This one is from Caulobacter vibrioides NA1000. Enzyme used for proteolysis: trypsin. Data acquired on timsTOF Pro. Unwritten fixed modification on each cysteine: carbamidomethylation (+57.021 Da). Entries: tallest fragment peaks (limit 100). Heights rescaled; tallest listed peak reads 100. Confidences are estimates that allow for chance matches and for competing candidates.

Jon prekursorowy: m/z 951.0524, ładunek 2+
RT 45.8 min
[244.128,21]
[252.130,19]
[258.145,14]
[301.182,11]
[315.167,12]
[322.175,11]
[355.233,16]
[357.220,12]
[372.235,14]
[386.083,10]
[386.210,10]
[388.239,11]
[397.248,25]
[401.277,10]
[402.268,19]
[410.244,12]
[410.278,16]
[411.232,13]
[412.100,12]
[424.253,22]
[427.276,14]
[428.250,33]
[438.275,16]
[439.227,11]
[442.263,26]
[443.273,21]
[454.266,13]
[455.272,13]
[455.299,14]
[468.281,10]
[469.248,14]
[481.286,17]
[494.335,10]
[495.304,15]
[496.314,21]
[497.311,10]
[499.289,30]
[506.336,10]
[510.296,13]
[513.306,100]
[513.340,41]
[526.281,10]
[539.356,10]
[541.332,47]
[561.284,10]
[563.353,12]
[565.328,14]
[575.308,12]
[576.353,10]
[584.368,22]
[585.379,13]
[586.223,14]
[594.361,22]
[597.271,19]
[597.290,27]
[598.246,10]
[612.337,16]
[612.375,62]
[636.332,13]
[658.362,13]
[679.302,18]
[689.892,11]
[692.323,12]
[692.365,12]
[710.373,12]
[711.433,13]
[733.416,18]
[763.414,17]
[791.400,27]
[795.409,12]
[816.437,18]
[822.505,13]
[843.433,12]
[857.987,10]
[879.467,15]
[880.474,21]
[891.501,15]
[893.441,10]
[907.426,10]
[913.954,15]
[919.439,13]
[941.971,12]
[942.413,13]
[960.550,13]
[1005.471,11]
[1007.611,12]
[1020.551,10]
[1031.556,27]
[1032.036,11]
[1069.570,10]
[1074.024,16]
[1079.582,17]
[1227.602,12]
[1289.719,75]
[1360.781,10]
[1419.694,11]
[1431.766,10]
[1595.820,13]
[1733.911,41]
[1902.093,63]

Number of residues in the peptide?
Residue count: 19.

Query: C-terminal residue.
K = lysine.

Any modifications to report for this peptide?
No, none to report.

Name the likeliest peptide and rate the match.
VSGLALAPLTVWGAYAALK, probability 0.99

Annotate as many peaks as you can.
| m/z | ion |
|---|---|
| 244.128 | b3 |
| 258.145 | int SGL |
| 355.233 | int GLAL |
| 357.220 | b4 |
| 402.268 | y4 |
| 410.244 | b5-H2O |
| 428.250 | b5 |
| 513.340 | a6 |
| 541.332 | b6 |
| 565.328 | y5 |
| 594.361 | b7-H2O |
| 612.375 | b7 |
| 822.505 | b9 |
| 857.987 | y17^2 |
| 879.467 | y8 |
| 1079.582 | y10 |
| 1289.719 | y12 |
| 1360.781 | y13 |

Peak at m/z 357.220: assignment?
The peak at m/z 357.220 is assigned to b4, which represents the first 4 residues (VSGL), charge 1+.

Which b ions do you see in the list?
b3, b4, b5, b6, b7 and b9.